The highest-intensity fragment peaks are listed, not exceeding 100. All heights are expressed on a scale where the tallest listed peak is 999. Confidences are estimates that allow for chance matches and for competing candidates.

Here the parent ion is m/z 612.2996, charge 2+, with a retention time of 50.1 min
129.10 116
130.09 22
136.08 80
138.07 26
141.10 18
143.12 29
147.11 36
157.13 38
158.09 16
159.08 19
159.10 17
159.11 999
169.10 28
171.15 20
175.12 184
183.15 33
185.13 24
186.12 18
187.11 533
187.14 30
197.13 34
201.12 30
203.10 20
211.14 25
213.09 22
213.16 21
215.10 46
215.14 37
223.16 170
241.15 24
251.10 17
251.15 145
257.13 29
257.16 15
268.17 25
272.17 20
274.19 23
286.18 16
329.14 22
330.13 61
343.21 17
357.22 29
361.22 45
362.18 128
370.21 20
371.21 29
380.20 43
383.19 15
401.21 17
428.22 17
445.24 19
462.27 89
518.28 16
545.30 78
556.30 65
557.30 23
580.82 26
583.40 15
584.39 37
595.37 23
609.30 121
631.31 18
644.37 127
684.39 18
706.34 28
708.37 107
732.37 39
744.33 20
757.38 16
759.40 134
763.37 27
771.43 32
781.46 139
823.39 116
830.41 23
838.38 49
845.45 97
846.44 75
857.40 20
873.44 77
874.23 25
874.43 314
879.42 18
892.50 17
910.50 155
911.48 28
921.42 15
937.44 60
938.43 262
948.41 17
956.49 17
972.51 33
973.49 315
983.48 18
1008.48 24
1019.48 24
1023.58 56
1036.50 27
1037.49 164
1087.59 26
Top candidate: SVVN(+0.98)DVM(+15.99)TSVR
Confidence: 99%
Chemical formula: C49H86N14O20S
Calculated mass: 1222.5864 Da
Precursor error: -1.4 ppm
Bond coverage: 9 of 10
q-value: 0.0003
Protein's organism: Cupriavidus metallidurans
Observed mass: 1222.585 Da
Order not shown by the fragments: S1-V2
Annotation: y1-NH3+ (158.09), a2+ (159.11), b2-H2O+ (169.10), y1+ (175.12), b2+ (187.11), internal VN(+0.98) (215.10), y2-NH3+ (257.16), b3-H2O+ (268.17), y2+ (274.19), b3+ (286.18), internal VN(+0.98)D (330.13), y3-H2O+ (343.21), y3+ (361.22), b4-H2O+ (383.19), y4-NH3+ (445.24), y4+ (462.27), y5-CH4SO+ (545.30), y5+ (609.30), y6-CH4SO+ (644.37), y6+ (708.37), y7-CH4SO+ (759.40), y7+ (823.39), y8-CH4SO+ (874.43), y8+ (938.43), y9-CH4SO+ (973.49), y9-H2O+ (1019.48), y9+ (1037.49)

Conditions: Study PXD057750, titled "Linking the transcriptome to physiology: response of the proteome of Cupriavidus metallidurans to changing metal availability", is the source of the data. Sampled organism(s): Cupriavidus metallidurans CH34. Conditions of this sample: medium: Tris-buffered mineral salt medium with sodium gluconate. Digested with trypsin. Acquired on Orbitrap Exploris 480 with HCD.